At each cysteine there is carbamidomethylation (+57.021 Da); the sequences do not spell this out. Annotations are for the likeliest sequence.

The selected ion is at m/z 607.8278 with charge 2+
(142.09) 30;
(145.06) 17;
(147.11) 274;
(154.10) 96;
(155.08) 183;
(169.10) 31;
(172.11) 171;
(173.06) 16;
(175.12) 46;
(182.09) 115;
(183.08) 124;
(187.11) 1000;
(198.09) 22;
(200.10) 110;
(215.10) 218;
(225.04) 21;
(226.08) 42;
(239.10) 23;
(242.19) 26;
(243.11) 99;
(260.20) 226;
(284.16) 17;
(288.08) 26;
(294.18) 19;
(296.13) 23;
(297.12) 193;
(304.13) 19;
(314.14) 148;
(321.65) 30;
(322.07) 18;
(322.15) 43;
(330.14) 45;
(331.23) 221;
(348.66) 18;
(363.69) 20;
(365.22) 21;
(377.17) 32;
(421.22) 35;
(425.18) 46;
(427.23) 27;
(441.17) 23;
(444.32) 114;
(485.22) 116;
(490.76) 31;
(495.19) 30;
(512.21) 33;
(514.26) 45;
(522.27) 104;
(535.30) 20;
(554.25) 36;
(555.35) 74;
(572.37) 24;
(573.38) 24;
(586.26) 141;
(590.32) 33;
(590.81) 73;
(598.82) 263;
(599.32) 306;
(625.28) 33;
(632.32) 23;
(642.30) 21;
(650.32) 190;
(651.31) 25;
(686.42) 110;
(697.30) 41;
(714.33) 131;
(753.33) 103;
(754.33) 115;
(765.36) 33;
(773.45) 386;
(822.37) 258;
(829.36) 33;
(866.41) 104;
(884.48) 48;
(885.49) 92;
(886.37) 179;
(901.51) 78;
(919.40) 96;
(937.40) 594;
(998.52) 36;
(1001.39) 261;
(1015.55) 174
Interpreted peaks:
* 147.11 = y1
* 260.20 = y2
* 331.23 = y3
* 444.32 = y4
* 572.37 = y5
* 686.42 = y6
* 773.45 = y7
* 901.51 = y8
* 1015.55 = y9
* 200.10 = b2
* 314.14 = b3
* 242.19 = y2-H2O
* 555.35 = y5-NH3
* 884.48 = y8-NH3
* 998.52 = y9-NH3
* 182.09 = b2-H2O
* 183.08 = b2-NH3
* 296.13 = b3-H2O
* 297.12 = b3-NH3
* 425.18 = b4-NH3
* 512.21 = b5-NH3
* 753.33 = b7-H2O
* 866.41 = b8-H2O
* 172.11 = a2
* 598.82 = parent-H2O++
* 243.11 = NQ internal
* 330.14 = NQS internal
* 427.23 = NQLA internal
* 599.32 = parent-H2O++ M+1
Sequences that fit: {"QANQSNQLALK": "99%"}
Mass error: -0.4 ppm
Intensity explained: 43%
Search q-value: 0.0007
Specificity: one end was not made by the enzyme

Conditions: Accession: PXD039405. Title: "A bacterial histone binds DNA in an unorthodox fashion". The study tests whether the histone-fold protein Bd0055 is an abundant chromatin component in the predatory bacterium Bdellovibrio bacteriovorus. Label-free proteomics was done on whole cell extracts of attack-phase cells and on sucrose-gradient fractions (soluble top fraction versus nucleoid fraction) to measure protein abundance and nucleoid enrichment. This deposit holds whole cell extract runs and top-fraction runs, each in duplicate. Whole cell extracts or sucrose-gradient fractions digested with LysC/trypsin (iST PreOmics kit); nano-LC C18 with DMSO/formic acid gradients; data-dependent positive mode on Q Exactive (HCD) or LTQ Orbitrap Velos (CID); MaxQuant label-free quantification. The sample: organism: Bdellovibrio bacteriovorus; material: cells; extract: whole cell extract; method: Q Exactive, HCD, 120 min gradient. Digestion of the proteins employed trypsin. Tandem mass spectra were obtained by HCD.